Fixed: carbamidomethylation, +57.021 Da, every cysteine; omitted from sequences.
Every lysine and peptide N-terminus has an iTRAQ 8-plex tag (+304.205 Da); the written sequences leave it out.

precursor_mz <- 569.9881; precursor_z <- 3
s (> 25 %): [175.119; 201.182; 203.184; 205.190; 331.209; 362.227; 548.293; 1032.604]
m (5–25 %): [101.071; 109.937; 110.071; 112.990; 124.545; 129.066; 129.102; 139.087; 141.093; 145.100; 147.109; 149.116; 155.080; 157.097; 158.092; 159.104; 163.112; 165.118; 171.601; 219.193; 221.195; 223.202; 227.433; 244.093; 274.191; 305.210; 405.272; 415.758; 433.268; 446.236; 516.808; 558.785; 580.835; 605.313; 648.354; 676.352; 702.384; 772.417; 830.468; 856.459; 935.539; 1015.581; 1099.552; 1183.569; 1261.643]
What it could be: {"GADGAPGKDGVR": 0.99}
PTMs: only the fixed ones
Theoretical neutral mass: 1706.9525 Da
Error: -5.9 ppm
Backbone bonds with an ion: 10 of 11
Observed mass: 1706.942 Da
Fragment ions: 101.071 [internal GA-CO], 129.066 [internal GA], 129.102 [internal GV-CO], 155.080 [internal PG], 157.097 [internal GV], 158.092 [y1-NH3+], 175.119 [y1+], 244.093 [internal ADG], 274.191 [y2+], 305.210 [intact tag], 331.209 [y3+], 362.227 [b1+], 405.272 [a2+], 433.268 [b2+], 446.236 [y4+], 516.808 [y7++], 548.293 [b3+], 580.835 [y9++], 605.313 [b4+], 648.354 [a5+], 676.352 [b5+], 935.539 [y6+], 1015.581 [y7-NH3+], 1032.604 [y7+]

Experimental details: The origin of the sample is Capra hircus. Experimental condition: strain: Anhui white goat; material: ovary; itraq mix: prepubertal and pubertal ovaries. The digesting enzyme was trypsin. Measurements were performed with Q Exactive HF as the instrument.